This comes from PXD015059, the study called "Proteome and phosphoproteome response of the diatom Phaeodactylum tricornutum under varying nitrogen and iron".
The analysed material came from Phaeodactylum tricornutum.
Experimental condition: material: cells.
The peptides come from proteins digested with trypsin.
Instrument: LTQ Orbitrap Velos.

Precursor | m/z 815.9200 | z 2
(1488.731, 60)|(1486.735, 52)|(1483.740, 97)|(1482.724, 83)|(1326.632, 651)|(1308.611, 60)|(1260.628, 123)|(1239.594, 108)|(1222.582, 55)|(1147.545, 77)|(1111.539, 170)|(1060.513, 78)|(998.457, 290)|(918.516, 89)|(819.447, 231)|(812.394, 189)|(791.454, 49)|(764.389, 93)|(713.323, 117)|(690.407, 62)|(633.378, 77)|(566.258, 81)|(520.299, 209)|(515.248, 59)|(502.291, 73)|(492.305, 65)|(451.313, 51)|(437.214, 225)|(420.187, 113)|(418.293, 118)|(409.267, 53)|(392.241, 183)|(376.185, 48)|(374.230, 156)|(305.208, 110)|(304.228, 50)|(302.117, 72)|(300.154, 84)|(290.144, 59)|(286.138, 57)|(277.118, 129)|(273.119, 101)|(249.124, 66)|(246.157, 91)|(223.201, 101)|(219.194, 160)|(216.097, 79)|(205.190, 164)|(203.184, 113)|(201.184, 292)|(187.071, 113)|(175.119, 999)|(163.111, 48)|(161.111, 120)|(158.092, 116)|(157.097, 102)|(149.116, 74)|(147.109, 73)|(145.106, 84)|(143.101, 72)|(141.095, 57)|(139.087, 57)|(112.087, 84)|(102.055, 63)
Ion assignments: {"y1": 175.119, "y8": 998.457, "b5": 819.447, "y3": 437.214, "b2": 520.299, "y6": 812.394, "b1": 392.241, "y9": 1111.539, "internal FE": 277.118, "y5": 713.323, "y1-17": 158.092, "y3-17": 420.187, "internal GE": 187.071, "y10": 1239.594, "y2-17": 273.119, "b6": 918.516, "imm R-17": 112.087, "internal LGE": 300.154, "y4": 566.258, "b3": 633.378, "b2-18": 502.291, "internal FE-28": 249.124, "a2": 492.305, "imm E": 102.055, "b4": 690.407, "y2": 290.144, "internal GEV": 286.138, "y10-17": 1222.582, "a5": 791.454, "internal EVF": 376.185}
Best candidate: (itraq8)-SQLGEVFEFDR - very strong, 99%
Modifications: an iTRAQ 8-plex tag on the N-terminus
Matched intensity: 54%
Bonds covered: 10 of 10
From protein: Photosystem II CP47 reaction center protein (psbB, A0A6B9XNA4)
Precursor neutral mass: 1629.825 Da
Residues whose order the peaks leave open: none